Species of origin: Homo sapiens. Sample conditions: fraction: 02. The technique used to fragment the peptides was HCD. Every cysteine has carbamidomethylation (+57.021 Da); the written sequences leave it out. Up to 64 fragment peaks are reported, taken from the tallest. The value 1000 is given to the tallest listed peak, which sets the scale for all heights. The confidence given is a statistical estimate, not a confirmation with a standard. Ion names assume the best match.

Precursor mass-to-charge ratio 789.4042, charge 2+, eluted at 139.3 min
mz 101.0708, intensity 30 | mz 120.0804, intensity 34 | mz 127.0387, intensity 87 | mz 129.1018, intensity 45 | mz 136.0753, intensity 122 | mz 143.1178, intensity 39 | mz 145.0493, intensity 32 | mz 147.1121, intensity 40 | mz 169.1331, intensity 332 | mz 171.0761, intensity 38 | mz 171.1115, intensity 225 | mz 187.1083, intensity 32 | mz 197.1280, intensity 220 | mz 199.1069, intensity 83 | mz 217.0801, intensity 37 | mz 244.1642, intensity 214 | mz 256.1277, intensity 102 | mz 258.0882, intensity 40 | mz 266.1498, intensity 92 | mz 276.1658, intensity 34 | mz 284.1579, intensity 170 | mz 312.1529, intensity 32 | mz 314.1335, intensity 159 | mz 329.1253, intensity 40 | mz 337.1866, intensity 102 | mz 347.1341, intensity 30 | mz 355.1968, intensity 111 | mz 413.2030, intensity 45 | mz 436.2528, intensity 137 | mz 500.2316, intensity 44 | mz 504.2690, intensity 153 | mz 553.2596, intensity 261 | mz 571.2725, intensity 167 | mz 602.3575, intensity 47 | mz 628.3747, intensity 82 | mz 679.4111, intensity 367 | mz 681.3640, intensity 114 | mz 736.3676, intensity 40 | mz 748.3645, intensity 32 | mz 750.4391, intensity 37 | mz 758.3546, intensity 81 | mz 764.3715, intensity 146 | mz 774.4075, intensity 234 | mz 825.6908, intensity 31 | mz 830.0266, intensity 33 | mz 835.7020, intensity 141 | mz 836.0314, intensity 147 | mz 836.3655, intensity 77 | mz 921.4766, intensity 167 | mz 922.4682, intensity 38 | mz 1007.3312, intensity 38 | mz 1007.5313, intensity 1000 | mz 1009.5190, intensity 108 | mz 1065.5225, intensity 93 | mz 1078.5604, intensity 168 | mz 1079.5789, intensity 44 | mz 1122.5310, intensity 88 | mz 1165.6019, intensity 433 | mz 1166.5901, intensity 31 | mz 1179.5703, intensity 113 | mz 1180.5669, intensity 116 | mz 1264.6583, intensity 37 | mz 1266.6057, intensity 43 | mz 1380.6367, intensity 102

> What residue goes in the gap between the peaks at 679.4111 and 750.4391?
The separation is 71.0280, consistent with alanine (A) at residue mass 71.0371.

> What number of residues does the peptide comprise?
Residue count: 15.

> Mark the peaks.
y1 +K 147.1121
y2 +P 244.1642
y6 679.4111
y7 +A 750.4391
y9 +PC 1007.5313
y9++ 504.2690
y10 +A 1078.5604
y11 +S 1165.6019
y12 +V 1264.6583
y13++ +P 681.3640
b2 +TD 217.0801
b3 +P 314.1335
b4 +V 413.2030
b5 +S 500.2316
b6 +A 571.2725
y1-H2O 129.1018
y3-NH3 355.1968
b6-H2O 553.2596
PV-CO internal 169.1331
VS internal 187.1083
PV internal 197.1280
SAP internal 256.1277
PC internal 258.0882
APP internal 266.1498
PVS internal 284.1579
DPV internal 312.1529
APC internal 329.1253
PPLQ internal 436.2528
Q immonium 101.0708

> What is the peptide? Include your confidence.
TDPVSAPCAPPLQPK
Conf.: confident, 99%